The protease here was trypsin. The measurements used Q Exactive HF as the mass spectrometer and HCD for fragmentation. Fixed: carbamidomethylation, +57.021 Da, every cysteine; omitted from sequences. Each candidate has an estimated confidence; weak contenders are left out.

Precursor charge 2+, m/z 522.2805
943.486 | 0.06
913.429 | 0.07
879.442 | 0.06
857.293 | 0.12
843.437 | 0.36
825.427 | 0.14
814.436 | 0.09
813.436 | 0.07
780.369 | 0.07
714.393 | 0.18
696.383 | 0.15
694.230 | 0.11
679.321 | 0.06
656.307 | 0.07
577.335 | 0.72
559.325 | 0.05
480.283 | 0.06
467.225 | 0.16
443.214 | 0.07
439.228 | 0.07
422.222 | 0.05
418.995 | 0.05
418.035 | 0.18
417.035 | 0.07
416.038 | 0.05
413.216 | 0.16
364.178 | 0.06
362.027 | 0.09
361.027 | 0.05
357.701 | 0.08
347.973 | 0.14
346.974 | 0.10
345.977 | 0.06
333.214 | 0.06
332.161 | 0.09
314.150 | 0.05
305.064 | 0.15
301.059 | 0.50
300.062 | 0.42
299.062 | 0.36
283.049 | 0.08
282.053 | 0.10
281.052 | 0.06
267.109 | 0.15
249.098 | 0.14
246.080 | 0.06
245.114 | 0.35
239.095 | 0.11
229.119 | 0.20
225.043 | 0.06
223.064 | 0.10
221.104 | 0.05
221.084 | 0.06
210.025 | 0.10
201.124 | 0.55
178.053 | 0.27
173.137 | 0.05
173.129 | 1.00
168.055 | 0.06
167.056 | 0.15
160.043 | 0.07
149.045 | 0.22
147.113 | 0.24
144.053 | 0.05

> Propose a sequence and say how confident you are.
1. TVEHPFSVK	near certain

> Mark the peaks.
  173.129 a2
  577.335 y5
  201.124 b2
  843.437 y7
  147.113 y1
  229.119 internal-VE
  714.393 y6
  467.225 b4
  413.216 y7-H2O++
  267.109 internal-EH
  696.383 y6-H2O
  825.427 y7-H2O
  249.098 internal-EH-H2O
  332.161 internal-PFS
  357.701 y6++
  780.369 b7-H2O
  439.228 a4
  480.283 y4
  333.214 y3
  879.442 b8-H2O
  422.222 y7++
  559.325 y5-H2O
  314.150 internal-PFS-H2O

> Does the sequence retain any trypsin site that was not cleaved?
None present.